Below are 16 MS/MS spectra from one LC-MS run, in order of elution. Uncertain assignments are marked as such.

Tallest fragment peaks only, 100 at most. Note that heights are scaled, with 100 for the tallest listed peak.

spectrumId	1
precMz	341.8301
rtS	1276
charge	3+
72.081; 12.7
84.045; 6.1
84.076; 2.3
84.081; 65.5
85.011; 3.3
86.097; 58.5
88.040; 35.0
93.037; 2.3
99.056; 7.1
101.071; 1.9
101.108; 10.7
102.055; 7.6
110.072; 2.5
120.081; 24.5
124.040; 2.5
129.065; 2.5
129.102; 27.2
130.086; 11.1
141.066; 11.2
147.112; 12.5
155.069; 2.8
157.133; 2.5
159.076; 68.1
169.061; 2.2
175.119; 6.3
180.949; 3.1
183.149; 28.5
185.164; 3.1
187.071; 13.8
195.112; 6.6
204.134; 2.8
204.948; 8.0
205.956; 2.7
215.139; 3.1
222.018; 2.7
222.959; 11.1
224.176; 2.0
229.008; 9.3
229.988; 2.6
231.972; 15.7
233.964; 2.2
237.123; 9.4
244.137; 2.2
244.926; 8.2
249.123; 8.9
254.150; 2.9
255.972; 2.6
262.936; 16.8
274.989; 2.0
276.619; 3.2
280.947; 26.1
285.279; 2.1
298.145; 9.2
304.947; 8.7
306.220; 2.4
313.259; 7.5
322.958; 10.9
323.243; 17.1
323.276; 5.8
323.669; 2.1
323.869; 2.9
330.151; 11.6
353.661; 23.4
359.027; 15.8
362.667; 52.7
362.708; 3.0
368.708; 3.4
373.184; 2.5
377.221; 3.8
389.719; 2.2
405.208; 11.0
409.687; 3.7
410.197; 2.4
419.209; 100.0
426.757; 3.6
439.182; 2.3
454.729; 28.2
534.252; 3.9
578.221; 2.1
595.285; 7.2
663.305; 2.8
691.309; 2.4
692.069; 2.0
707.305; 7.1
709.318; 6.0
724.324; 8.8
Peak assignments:
y1 +K 147.112
y3 +M(diox)E 439.182
y4 +R 595.285
y4++ 298.145
y5 +E 724.324
y5++ 362.667
y6++ +L 419.209
y7++ +A 454.729
b2 +DA 187.071
y1-H2O 129.102
y1-NH3 130.086
y5-NH3 707.305
y5-H2O++ 353.661
b2-H2O 169.061
a1 88.040
a2 159.076
int(ERM(diox)E) 578.221
immonium E-H2O 84.045
immonium K-NH3 84.081
immonium L/I 86.097
immonium K 101.108
immonium E 102.055
Call: DALERM(diox)EK
How sure: fairly high
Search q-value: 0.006

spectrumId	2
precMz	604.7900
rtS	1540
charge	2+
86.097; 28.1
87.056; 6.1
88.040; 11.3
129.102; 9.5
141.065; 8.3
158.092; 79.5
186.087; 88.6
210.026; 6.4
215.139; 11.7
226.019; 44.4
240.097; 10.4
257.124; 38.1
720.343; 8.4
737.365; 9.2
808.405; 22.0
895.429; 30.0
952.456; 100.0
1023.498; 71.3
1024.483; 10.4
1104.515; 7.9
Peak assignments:
y7 737.365
y8 +A 808.405
y9 +S 895.429
y10 +G 952.456
y11 +A 1023.498
b2 +NA 186.087
b3 +A 257.124
y1-H2O 129.102
y7-NH3 720.343
b3-NH3 240.097
a1 87.056
a2 158.092
immonium L/I 86.097
Call: NAAGSASSSTS(fo)LK
How sure: very low
Runners-up: NAAGSAS(fo)SSTSLK (very low); NAAGSASS(fo)STSLK (very low); NAAGSASSS(fo)TSLK (very low)
Localization is not certain.

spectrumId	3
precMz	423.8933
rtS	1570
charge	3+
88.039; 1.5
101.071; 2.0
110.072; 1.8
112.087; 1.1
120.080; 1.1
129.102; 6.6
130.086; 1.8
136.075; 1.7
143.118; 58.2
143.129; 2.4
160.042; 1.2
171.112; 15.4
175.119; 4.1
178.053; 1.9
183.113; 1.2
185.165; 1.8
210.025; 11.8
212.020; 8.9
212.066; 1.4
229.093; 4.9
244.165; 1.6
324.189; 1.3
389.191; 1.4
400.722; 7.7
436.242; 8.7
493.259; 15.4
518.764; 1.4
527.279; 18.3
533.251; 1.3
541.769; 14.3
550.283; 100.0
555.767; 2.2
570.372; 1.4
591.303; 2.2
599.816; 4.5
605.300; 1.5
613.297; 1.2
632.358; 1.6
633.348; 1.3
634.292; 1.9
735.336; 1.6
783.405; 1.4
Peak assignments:
y1 +R 175.119
y7++ 400.722
y8++ +A 436.242
y9++ +N 493.259
y10++ +N 550.283
y11++ +V 599.816
b2 +AV 171.112
y5-NH3 613.297
y7-NH3 783.405
y10-NH3++ 541.769
y11-NH3++ 591.303
a2 143.118
int(NN) 229.093
immonium R-NH3 112.087
Call: AVNNAGIS(fo)RPSR
How sure: low
Runners-up: AVNNAGISRPS(fo)R (low)
Localization is not certain.

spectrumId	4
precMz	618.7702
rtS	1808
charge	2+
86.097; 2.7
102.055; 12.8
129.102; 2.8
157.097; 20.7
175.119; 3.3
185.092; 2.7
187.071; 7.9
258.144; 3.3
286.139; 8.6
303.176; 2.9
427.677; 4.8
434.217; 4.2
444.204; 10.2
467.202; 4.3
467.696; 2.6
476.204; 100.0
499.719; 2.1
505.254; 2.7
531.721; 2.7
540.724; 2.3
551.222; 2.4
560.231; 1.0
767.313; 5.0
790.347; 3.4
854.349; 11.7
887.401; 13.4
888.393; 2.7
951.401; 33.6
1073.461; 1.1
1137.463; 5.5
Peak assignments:
y1 +R 175.119
y2 +Q 303.176
y3 +M 434.217
y4 +A 505.254
y6 +M(ox)S(fo) 767.313
y7 +S 854.349
y7++ 427.677
y8 +P 951.401
y8++ 476.204
y9++ +E 540.724
y10 +G 1137.463
b2 +VG 157.097
b3 +E 286.139
y7-CH4SO 790.347
y8-CH4SO 887.401
y8-CH4SO++ 444.204
y8-H2O++ 467.202
y9-H2O++ 531.721
y10-CH4SO 1073.461
y10-H2O++ 560.231
a2 129.102
a3 258.144
int(PS) 185.092
int(GE) 187.071
immonium E 102.055
Call: VGEPSM(ox)S(fo)AMQR
How sure: fairly high
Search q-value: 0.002

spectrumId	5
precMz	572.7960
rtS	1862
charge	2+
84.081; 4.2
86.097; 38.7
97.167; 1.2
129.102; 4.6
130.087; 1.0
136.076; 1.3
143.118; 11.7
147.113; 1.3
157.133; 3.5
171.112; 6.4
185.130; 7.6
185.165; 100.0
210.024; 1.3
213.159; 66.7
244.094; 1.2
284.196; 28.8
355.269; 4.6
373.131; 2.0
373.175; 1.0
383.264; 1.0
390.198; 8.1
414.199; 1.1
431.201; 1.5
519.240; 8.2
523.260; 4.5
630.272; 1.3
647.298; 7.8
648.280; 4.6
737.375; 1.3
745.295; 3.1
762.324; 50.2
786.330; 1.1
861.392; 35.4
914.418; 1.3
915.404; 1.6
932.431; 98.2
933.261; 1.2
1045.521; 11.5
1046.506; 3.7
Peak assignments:
y1 +K 147.113
y3 +NE 390.198
y4 +E 519.240
y5 +Q 647.298
y6 +N(deam) 762.324
y7 +V 861.392
y7++ 431.201
y8 +A 932.431
y9 +L 1045.521
y9++ 523.260
b2 +VL 213.159
b3 +A 284.196
b4 +V 383.264
y1-H2O 129.102
y1-NH3 130.087
y3-NH3 373.175
y5-NH3 630.272
y6-NH3 745.295
y8-H2O 914.418
y8-NH3 915.404
b7-H2O 737.375
a2 185.165
a4 355.269
int(AV-CO) 143.118
int(LA-CO) 157.133
int(AV) 171.112
int(LA) 185.130
int(N(deam)Q) 244.094
int(AVN(deam)Q) 414.199
immonium K-NH3 84.081
immonium L/I 86.097
Call: VLAVN(deam)QENEK
How sure: low
Runners-up: VLAVNQ(deam)ENEK (very low)
Localization is not certain.

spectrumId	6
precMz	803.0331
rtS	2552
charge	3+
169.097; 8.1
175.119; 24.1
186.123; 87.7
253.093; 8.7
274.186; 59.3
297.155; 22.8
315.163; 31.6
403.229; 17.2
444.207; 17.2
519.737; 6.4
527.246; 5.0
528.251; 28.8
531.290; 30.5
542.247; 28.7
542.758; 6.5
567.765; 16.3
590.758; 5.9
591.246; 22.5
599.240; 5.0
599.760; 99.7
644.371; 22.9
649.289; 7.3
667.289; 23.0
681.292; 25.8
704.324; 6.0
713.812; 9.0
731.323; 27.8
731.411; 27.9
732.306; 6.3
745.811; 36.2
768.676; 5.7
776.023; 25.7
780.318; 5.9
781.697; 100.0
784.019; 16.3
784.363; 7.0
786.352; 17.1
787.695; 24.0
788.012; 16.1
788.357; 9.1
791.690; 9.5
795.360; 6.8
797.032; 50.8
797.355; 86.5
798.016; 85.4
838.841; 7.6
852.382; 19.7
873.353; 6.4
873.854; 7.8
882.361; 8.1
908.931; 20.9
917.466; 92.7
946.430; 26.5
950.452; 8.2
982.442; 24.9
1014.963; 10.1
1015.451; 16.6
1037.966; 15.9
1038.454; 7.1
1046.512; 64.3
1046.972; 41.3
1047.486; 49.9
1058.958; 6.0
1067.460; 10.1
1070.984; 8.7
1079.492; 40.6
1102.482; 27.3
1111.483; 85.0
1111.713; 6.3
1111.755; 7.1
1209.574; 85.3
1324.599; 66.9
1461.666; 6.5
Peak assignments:
y1 +R 175.119
y2 +V 274.186
y3 +E 403.229
y4 +Q 531.290
y5 +L 644.371
y6 +S 731.411
y8 +S(fo)A 917.466
y9 +E 1046.512
y10 +Y 1209.574
y11 +D 1324.599
y12 +H 1461.666
y12++ 731.323
y13++ +Q 795.360
y14++ +N 852.382
y15++ +L 908.931
y16++ +M(ox) 982.442
y17++ +E 1046.972
y18++ +E 1111.483
y19+++ +K 784.019
b2 +GK 186.123
b3 +E 315.163
b4 +E 444.207
b5 +M(ox) 591.246
b6 +L 704.324
b8 +NQ 946.430
b9++ +H 542.247
b10++ +D 599.760
b11++ +Y 681.292
b12++ +E 745.811
b14++ +S(fo)A 838.841
b15++ +S 882.361
b18++ +LQE 1067.460
y13-H2O++ 786.352
y17-CH4SO++ 1014.963
y17-H2O++ 1037.966
y17-NH3++ 1038.454
y18-CH4SO++ 1079.492
y18-H2O++ 1102.482
b2-NH3 169.097
b3-H2O 297.155
b5-CH4SO 527.246
b10-H2O++ 590.758
b15-H2O++ 873.353
b15-NH3++ 873.854
precursor-CH4SO+++ 781.697
precursor-H2O+++ 797.032
precursor-NH3+++ 797.355
int(HD) 253.093
Call: GKEEM(ox)LNQHDYES(fo)ASLQEVR
How sure: fairly high
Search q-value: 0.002

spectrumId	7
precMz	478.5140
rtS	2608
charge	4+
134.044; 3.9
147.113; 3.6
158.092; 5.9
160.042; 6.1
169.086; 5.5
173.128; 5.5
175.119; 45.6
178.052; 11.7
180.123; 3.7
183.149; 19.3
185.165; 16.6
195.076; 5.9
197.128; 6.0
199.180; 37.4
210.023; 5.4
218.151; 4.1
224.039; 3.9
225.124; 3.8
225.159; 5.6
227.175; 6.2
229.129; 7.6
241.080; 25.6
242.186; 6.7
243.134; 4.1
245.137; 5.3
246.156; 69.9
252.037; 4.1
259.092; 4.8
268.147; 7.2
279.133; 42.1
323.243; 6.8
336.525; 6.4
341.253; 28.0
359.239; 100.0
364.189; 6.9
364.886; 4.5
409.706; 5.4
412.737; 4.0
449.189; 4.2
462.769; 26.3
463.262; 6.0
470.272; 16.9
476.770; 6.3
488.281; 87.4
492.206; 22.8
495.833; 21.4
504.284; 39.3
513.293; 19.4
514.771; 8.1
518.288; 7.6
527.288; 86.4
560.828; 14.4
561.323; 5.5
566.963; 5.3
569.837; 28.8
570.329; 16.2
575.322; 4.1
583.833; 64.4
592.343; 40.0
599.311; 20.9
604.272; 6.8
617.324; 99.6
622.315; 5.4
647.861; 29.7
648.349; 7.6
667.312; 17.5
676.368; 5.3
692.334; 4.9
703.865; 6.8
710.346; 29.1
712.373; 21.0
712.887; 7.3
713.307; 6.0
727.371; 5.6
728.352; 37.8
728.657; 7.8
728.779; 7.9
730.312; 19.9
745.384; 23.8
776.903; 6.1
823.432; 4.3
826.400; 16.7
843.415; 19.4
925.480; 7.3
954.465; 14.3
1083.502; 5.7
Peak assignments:
y1 +R 175.119
y2 +A 246.156
y3 +L 359.239
y3++ 180.123
y4 +E 488.281
y5 +E 617.324
y6 +Q 745.384
b2 +KL 242.186
b3 +V 341.253
b7++ 412.737
b8++ +Q 476.770
b9++ +T 527.288
b10++ +L 583.833
b11++ +Q 647.861
b12++ +E 712.373
b13++ +E 776.903
y1-NH3 158.092
y2-NH3 229.129
y4-H2O 470.272
y5-H2O 599.311
y6-H2O 727.371
y6-NH3 728.352
y6-H2O++ 364.189
b2-NH3 225.159
b3-H2O 323.243
b9-H2O++ 518.288
b10-NH3++ 575.322
b12-NH3++ 703.865
int(VP) 197.128
int(EL-H2O) 225.124
int(EE-H2O) 241.080
int(EL) 243.134
int(EE) 259.092
Call: KLVPS(fo)RDQTLQEELAR
How sure: low
Runners-up: KLVPSRDQT(fo)LQEELAR (very low)
Localization is not certain.

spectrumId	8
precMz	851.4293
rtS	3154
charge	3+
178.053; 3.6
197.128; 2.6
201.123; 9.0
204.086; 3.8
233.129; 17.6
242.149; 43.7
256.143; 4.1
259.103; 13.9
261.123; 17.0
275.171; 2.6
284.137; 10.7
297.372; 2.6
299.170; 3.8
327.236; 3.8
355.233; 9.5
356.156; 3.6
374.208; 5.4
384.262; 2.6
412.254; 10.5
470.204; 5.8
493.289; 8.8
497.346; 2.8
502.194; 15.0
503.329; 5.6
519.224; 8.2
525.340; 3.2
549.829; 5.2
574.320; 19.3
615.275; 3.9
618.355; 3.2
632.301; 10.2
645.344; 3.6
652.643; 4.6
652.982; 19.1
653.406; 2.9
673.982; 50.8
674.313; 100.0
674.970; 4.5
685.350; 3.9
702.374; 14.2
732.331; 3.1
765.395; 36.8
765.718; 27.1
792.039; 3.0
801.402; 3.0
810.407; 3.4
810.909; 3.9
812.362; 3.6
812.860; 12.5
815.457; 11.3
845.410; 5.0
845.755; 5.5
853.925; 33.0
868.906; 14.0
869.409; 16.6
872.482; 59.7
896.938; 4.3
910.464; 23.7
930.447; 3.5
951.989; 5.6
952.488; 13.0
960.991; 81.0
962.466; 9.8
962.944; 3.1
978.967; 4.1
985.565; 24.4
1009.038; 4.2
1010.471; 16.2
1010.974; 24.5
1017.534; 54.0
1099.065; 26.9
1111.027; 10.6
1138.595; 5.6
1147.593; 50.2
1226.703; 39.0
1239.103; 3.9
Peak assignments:
y4 503.329
y5 +D 618.355
y13++ 810.407
y14++ +S 853.925
y15++ +L 910.464
y16++ +T 960.991
y17++ +I 1017.534
y18++ +Y 1099.065
y19++ +P 1147.593
y19+++ 765.395
b3 +SGN 259.103
b4 +P 356.156
b5 +Y 519.224
b6 +I 632.301
y13-H2O++ 801.402
y16-H2O++ 951.989
y19-H2O++ 1138.595
b5-NH3 502.194
b6-NH3 615.275
precursor-NH3+++ 845.755
int(PYI) 374.208
y13++ isotope 810.909
Call: SGNPYITLSSQDINNKW(ox)DTVRK
How sure: very low

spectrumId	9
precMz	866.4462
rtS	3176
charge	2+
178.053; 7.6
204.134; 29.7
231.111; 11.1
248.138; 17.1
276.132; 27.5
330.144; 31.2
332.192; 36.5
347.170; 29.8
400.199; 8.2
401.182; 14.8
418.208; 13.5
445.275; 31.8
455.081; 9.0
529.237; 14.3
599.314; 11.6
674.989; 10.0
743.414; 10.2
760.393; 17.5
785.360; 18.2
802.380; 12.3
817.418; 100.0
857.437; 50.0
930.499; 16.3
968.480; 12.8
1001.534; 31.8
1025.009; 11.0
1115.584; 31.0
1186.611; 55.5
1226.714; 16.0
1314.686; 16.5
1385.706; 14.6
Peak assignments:
y2 +GK 204.134
y3 +Q 332.192
y4 +I 445.275
y6 +PW(diox) 760.393
y7 +G 817.418
y8 +I 930.499
y9 +A 1001.534
y10 +N 1115.584
y11 +A 1186.611
y12 +Q 1314.686
y13 +A 1385.706
b2 +QF 276.132
b3 +A 347.170
b4 +A 418.208
b8 802.380
b3-NH3 330.144
b4-H2O 400.199
b4-NH3 401.182
b5-NH3 529.237
b8-NH3 785.360
a2 248.138
precursor-H2O++ 857.437
Call: QFAAQANAIGPW(diox)IQGK
How sure: fairly high
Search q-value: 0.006

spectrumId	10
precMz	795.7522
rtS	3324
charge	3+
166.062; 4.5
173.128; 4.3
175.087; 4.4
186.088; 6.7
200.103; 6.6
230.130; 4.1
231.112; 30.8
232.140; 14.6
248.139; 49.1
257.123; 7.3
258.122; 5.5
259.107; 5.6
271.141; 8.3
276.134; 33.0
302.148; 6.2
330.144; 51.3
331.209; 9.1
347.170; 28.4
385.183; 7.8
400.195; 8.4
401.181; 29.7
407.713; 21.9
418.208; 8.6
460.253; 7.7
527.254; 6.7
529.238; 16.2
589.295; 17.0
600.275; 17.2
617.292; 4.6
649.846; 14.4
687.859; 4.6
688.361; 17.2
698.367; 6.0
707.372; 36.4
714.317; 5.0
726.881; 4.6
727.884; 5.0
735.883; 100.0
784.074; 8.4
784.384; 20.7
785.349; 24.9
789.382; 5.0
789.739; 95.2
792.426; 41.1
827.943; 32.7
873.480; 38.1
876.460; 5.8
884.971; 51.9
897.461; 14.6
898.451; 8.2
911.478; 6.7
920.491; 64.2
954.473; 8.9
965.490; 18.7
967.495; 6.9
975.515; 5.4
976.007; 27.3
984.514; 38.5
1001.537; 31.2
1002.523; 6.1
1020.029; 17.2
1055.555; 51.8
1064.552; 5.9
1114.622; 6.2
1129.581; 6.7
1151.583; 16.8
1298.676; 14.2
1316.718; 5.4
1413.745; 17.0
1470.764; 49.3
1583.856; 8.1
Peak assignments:
y2 +GR 232.140
y3 +V 331.209
y4 +E 460.253
y5 +E 589.295
y6 +V 688.361
y8 +GK 873.480
y9 +Q 1001.537
y10 +I 1114.622
y12 +PW(ox) 1413.745
y12++ 707.372
y13 +G 1470.764
y13++ 735.883
y14 +I 1583.856
y14++ 792.426
y15++ +A 827.943
y16++ +N 884.971
y17++ +A 920.491
y18++ +Q 984.514
y19++ +A 1020.029
y20++ +A 1055.555
b2 +QF 276.134
b3 +A 347.170
b4 +A 418.208
y11-H2O 1298.676
y11-H2O++ 649.846
y12-H2O++ 698.367
y13-H2O++ 726.881
y16-NH3++ 876.460
y17-H2O++ 911.478
y18-H2O++ 975.515
y18-NH3++ 976.007
b2-H2O 258.122
b2-NH3 259.107
b3-NH3 330.144
b4-H2O 400.195
b4-NH3 401.181
b5-NH3 529.238
b6-NH3 600.275
b7-NH3 714.317
b8-H2O 784.384
b8-NH3 785.349
b9-H2O 897.461
b9-NH3 898.451
b10-H2O 954.473
a2 248.139
precursor-H2O+++ 789.739
int(AN) 186.088
int(AQ) 200.103
int(ANA) 257.123
int(AAQ) 271.141
int(AQAN) 385.183
Call: QFAAQANAIGPW(ox)IQGKVEEVGR
How sure: medium
Runners-up: QFAAQANAIGP(ox)WIQGKVEEVGR (very low)
Localization is not certain.

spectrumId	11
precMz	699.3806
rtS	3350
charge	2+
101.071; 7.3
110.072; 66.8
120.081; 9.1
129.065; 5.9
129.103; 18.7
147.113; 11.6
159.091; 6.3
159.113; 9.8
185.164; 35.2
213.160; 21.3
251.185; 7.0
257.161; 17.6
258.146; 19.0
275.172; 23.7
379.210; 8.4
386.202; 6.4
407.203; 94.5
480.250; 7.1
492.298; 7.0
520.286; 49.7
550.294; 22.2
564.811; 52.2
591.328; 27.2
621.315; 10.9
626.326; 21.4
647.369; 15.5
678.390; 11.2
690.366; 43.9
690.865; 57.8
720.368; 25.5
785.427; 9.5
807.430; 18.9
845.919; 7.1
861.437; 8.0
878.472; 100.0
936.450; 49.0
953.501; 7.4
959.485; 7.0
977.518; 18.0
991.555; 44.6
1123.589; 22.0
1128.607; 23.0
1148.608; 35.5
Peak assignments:
y1 +K 147.113
y2 +Q 275.172
y4 +FQ 550.294
y5 +K 678.390
y6 +E 807.430
y7 +A 878.472
y8 +L 991.555
y9 +H 1128.607
y9++ 564.811
b3 +(fo)-LQH 407.203
b4 +L 520.286
b5 +A 591.328
b6 +E 720.368
b9 +KFQ 1123.589
b10++ +Q 626.326
y1-H2O 129.103
y2-H2O 257.161
y2-NH3 258.146
y3-NH3 386.202
y7-NH3 861.437
b8-H2O 977.518
a3 379.210
precursor-H2O++ 690.366
precursor-NH3++ 690.865
immonium Q 101.071
immonium H 110.072
immonium F 120.081
Call: (fo)-LQHLAEKFQQK
How sure: fairly high
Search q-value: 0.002

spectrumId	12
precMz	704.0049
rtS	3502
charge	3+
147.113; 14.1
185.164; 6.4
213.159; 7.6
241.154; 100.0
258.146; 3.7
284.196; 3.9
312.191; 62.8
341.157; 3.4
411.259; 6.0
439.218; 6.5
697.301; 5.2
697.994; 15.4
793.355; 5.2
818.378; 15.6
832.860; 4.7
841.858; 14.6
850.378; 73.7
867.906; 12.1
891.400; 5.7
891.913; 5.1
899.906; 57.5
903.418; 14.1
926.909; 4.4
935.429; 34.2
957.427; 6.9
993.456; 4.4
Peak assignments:
y1 +K 147.113
y3 +YE 439.218
y5 +EE 697.301
y7 +LM(ox) 957.427
y12++ 793.355
y13++ +N 850.378
y14++ +V 899.906
y15++ +A 935.429
b2 +(fo)-VL 241.154
b3 +A 312.191
b4 +V 411.259
y2-H2O 258.146
y13-CH4SO++ 818.378
y13-NH3++ 841.858
y14-CH4SO++ 867.906
y14-NH3++ 891.400
y15-NH3++ 926.909
a2 213.159
a3 284.196
precursor-H2O+++ 697.994
Call: (fo)-VLAVNQENEKLM(ox)EEYEK
How sure: fairly high
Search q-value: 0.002

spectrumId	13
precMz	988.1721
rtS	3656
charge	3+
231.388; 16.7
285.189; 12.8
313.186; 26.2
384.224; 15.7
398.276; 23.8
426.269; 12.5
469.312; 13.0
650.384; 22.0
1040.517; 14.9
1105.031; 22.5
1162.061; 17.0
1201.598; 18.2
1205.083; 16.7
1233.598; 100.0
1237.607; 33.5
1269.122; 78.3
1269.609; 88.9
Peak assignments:
y5 650.384
y17++ 1040.517
y18++ +E 1105.031
y20++ +SL 1205.083
y21++ +G 1233.598
y22++ +A 1269.122
b4 313.186
b5 +L 426.269
y21-CH4SO++ 1201.598
b13-H2O 1269.609
a4 285.189
a5 398.276
Call: LAAGLAGSLEEQM(ox)AGLRQQEQN(deam)IINYK
How sure: low
Runners-up: LAAGLAGSLEEQM(ox)AGLRQ(deam)QEQNIINYK (very low); LAAGLAGSLEEQM(ox)AGLRQQ(deam)EQNIINYK (very low); LAAGLAGSLEEQ(deam)M(ox)AGLRQQEQNIINYK (very low)
Localization is not certain.

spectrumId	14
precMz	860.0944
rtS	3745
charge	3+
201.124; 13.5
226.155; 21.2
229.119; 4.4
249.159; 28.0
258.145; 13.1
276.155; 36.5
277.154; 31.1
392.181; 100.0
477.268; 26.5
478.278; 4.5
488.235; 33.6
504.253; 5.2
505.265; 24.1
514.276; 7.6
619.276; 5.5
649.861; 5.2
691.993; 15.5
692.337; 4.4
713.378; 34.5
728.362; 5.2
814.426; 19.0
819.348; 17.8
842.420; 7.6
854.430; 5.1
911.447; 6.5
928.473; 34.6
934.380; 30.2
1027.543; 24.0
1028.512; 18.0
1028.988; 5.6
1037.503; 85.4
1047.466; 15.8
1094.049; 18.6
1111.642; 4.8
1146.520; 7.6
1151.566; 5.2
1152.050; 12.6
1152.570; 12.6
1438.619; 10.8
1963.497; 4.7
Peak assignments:
y2 +EK 276.155
y4 +PD 488.235
y18++ 1037.503
y19++ +I 1094.049
y20++ +D 1151.566
b2 +YL 277.154
b3 +D 392.181
b4 +I 505.265
y2-H2O 258.145
y18-H2O++ 1028.512
y18-NH3++ 1028.988
a2 249.159
a4 477.268
int(LD-CO) 201.124
int(PK) 226.155
int(LD) 229.119
Call: YLDIPKM(diox)LDAEDIVNTARPDEK
How sure: very low

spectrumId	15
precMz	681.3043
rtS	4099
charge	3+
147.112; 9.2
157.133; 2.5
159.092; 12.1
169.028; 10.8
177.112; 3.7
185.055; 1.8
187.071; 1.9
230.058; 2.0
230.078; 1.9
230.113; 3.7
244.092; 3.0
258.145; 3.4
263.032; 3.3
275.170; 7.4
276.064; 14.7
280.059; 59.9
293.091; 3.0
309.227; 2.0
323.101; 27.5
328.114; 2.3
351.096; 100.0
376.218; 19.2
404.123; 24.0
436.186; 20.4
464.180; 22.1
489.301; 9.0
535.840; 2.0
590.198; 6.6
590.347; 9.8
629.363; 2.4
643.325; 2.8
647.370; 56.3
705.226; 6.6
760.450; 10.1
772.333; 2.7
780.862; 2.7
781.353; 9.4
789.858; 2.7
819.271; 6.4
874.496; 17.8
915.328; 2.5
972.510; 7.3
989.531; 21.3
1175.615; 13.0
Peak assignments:
y1 +K 147.112
y2 +Q 275.170
y3 +T 376.218
y4 +L 489.301
y5 +T 590.347
y6 +G 647.370
y7 +L 760.450
y8 +N 874.496
y9 +D 989.531
y13++ 789.858
b2 +C(triox)Q 280.059
b3 +A 351.096
b4 +I 464.180
y2-NH3 258.145
y6-H2O 629.363
y11-H2O++ 643.325
y13-H2O++ 780.862
y13-NH3++ 781.353
b2-NH3 263.032
a3 323.101
a4 436.186
int(DN) 230.078
int(TQ) 230.113
int(DQ) 244.092
int(C(cam)D) 276.064
int(C(cam)DQ) 404.123
int(C(cam)DQW) 590.198
immonium W 159.092
Call: C(triox)QAIC(cam)DQWDNLGTLTQK
How sure: fairly high

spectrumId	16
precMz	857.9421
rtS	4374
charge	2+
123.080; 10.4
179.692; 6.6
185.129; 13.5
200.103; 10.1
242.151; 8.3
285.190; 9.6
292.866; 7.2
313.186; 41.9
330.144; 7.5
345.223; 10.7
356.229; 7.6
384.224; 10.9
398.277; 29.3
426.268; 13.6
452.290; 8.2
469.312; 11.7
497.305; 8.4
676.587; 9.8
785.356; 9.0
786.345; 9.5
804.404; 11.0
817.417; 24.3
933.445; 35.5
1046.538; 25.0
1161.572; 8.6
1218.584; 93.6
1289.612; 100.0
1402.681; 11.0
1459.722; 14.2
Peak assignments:
y3 +GLR 345.223
y7 804.404
y8 +E 933.445
y9 +L 1046.538
y10 +S(fo) 1161.572
y11 +G 1218.584
y12 +A 1289.612
y13 +L 1402.681
y14 +G 1459.722
b2 +LA 185.129
b4 +AG 313.186
b5 +L 426.268
b6 +A 497.305
a4 285.190
a5 398.277
a6 469.312
int(AAG) 200.103
int(AGL) 242.151
Call: LAAGLAGS(fo)LEEQMAGLR
How sure: fairly high
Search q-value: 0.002

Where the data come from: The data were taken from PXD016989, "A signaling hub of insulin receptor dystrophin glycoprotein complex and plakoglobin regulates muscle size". Taxonomy: Mus musculus. Digestion was done with trypsin. Instrument used: Q Exactive. Fragmentation used: HCD.